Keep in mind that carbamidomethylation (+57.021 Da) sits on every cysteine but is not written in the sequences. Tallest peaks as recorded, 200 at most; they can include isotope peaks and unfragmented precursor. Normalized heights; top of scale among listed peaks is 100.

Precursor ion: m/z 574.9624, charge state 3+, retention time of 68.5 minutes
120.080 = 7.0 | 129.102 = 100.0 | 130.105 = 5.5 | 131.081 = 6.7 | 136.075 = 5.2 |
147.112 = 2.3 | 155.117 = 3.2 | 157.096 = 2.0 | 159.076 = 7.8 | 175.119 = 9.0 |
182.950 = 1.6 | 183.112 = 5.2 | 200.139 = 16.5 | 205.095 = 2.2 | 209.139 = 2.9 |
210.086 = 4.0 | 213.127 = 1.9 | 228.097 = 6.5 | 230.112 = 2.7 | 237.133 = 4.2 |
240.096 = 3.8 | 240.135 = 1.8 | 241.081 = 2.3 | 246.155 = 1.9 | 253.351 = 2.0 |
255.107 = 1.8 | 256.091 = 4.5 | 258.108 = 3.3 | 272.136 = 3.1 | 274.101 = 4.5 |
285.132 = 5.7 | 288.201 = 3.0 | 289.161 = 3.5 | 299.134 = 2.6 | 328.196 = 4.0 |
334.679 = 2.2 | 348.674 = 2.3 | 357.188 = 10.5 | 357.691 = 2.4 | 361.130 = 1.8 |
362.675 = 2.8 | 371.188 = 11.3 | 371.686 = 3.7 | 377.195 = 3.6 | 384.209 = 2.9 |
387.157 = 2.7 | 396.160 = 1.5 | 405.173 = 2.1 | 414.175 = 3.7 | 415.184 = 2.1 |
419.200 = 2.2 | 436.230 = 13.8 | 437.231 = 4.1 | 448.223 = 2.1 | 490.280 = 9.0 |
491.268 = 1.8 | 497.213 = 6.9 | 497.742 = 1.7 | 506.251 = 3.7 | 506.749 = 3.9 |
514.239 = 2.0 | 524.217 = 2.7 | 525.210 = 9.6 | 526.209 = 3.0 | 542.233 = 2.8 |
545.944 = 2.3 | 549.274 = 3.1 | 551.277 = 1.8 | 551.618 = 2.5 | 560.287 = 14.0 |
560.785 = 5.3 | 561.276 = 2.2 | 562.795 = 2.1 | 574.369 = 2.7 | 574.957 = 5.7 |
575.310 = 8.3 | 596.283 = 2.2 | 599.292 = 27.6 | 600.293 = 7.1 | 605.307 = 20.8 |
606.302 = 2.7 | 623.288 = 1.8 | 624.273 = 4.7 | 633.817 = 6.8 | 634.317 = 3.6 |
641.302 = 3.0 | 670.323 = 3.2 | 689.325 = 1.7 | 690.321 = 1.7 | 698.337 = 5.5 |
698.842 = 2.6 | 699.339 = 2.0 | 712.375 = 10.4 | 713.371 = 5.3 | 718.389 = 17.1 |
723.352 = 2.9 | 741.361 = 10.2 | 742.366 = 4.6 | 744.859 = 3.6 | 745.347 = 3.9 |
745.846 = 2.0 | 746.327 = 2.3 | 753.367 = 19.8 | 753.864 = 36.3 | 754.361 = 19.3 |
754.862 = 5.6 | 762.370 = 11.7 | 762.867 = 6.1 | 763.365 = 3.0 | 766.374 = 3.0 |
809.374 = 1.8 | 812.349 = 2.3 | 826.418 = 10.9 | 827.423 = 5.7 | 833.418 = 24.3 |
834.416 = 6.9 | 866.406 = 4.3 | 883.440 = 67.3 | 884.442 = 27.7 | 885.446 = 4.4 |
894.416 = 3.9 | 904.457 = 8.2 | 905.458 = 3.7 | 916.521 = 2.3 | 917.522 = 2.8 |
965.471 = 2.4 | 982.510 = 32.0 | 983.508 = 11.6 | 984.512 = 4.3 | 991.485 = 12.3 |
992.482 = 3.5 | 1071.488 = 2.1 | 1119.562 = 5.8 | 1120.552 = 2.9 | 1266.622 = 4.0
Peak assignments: 120.080 = imm(F), 129.102 = int. VG-CO, 130.105 = int. VG-CO isotope, 136.075 = imm(Y), 157.096 = int. VG, 175.119 = y1, 183.112 = b2-NH3, 200.139 = b2, 209.139 = int. HV-CO, 230.112 = int. QE-CO, 237.133 = int. HV, 240.096 = int. QE-H2O, 258.108 = int. QE, 272.136 = y2-NH3, 285.132 = int. FH, 289.161 = y2, 328.196 = b3, 362.675 = b6-NH3++, 371.188 = b6++, 405.173 = int. QEF, 414.175 = int. EFH, 419.200 = y3-NH3, 436.230 = y3, 437.231 = y3 isotope, 497.742 = b9-NH3++, 506.251 = b9++, 506.749 = b9++ isotope, 542.233 = int. QEFH, 551.277 = y13+++, 560.287 = y9++, 560.785 = y9++ isotope, 562.795 = b10++, 574.957 = parent+++, 599.292 = y4, 600.293 = y4 isotope, 633.817 = y10++, 634.317 = y10++ isotope, 698.337 = y11++, 698.842 = y11++ isotope, 699.339 = y11++ 2nd isotope, 712.375 = y5, 713.371 = a6, 723.352 = b6-H2O, 741.361 = b6, 742.366 = b6 isotope, 753.367 = y12-H2O++, 753.864 = y12-NH3++, 754.361 = y12-NH3++ isotope, 754.862 = y12-NH3++ 2nd isotope, 762.370 = y12++, 762.867 = y12++ isotope, 763.365 = y12++ 2nd isotope, 766.374 = b13-NH3++, 826.418 = y6, 827.423 = y6 isotope, 866.406 = y7-NH3, 883.440 = y7, 884.442 = y7 isotope, 885.446 = y7 2nd isotope, 965.471 = y8-NH3, 982.510 = y8, 983.508 = y8 isotope, 984.512 = y8 2nd isotope, 1119.562 = y9, 1266.622 = y10
ID: AKQEFHVGNLYFNR (very high)
Mods: none; Elemental formula: C79H115N23O21; Monoisotopic mass: 1721.8638 Da; Explained intensity: 68%; Backbone bonds with an ion: 13 of 13; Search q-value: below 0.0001; Organism: Bacillus atrophaeus
Probable co-eluting peptide: ASSADIDLMAR [z=2] - 159.076 = b2, 246.155 = y2, 377.195 = y3, 490.280 = y4, 605.307 = y5, 718.389 = y6, 833.418 = y7, 904.457 = y8, 991.485 = y9

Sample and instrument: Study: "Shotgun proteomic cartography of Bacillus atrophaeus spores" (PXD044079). Taxon: Bacillus atrophaeus ATCC 9372. Shotgun proteomics was used to catalogue the proteome of Bacillus atrophaeus spores, a biological indicator used to test decontamination procedures. Four spore protein samples were analysed. Conditions of this sample: strain: ATCC 9372; material: spores; extract: SDS-PAGE single band, trypsin digest. The enzyme used for digestion was trypsin. Which instrument? Q Exactive HF.